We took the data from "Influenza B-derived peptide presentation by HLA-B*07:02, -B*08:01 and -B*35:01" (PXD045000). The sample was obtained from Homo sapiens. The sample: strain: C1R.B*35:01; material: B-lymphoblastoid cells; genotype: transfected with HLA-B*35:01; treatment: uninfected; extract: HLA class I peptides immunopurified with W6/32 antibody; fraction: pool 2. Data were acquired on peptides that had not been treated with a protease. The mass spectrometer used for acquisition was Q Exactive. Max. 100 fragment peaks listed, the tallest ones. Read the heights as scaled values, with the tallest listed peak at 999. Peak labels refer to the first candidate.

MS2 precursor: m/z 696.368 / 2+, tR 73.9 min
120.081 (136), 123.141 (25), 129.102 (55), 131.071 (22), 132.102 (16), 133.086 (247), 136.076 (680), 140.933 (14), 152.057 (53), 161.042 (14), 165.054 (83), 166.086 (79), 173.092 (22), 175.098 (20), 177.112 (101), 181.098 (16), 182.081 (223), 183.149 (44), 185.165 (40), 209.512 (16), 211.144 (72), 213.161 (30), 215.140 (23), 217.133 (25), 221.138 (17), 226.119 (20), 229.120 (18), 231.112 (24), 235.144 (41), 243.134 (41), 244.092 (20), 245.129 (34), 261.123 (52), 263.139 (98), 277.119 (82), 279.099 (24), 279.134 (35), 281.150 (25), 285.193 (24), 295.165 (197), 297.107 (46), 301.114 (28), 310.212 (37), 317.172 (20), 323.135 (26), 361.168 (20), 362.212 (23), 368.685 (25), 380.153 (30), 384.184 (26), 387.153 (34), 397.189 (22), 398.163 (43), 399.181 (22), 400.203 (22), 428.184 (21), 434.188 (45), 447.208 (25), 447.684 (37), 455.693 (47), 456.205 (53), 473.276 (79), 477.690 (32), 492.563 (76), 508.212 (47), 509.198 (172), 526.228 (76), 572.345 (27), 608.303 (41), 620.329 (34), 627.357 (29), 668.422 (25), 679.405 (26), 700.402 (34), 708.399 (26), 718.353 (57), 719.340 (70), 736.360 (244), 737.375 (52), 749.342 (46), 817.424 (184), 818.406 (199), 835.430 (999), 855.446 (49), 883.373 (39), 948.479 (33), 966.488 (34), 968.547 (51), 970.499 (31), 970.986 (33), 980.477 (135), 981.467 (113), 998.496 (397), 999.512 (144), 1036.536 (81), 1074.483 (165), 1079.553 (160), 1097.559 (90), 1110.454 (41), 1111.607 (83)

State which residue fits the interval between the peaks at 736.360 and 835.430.
A gap of 99.070 fits valine (V), residue mass 99.068.

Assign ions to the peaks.
182.081 (y1 +Y); 295.165 (y2 +L); 226.119 (b2 +QP); 397.189 (b4 +NG); 526.228 (b5 +E); 736.360 (b7 +PI); 835.430 (b8 +V); 998.496 (b9 +Y); 1097.559 (b10 +V); 323.135 (b3-NH3); 380.153 (b4-NH3); 508.212 (b5-H2O); 509.198 (b5-NH3); 718.353 (b7-H2O); 719.340 (b7-NH3); 817.424 (b8-H2O); 818.406 (b8-NH3); 980.477 (b9-H2O); 981.467 (b9-NH3); 1079.553 (b10-H2O); 970.499 (a9); 183.149 (internal PI-CO); 185.165 (internal IV-CO); 211.144 (internal PI); 213.161 (internal IV); 235.144 (internal VY-CO); 263.139 (internal VY); 301.114 (internal NGE); 310.212 (internal PIV); 473.276 (internal PIVY); 572.345 (internal PIVYV); 608.303 (internal PNGEPI); 136.076 (Y immonium)

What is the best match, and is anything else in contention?
QPNGEPIVYVLY
Match probability: 0.99
Other contenders: n/a

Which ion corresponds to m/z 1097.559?
Ion b10 is the peak at m/z 1097.559: the first 10 residues (QPNGEPIVYV), charge 1+.

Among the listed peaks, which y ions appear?
y1 and y2.

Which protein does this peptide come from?
Ubiquitin carboxyl-terminal hydrolase 42 (USP42, Q9H9J4), residues 346 to 357.

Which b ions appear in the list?
b2, b4, b5, b7, b8, b9 and b10.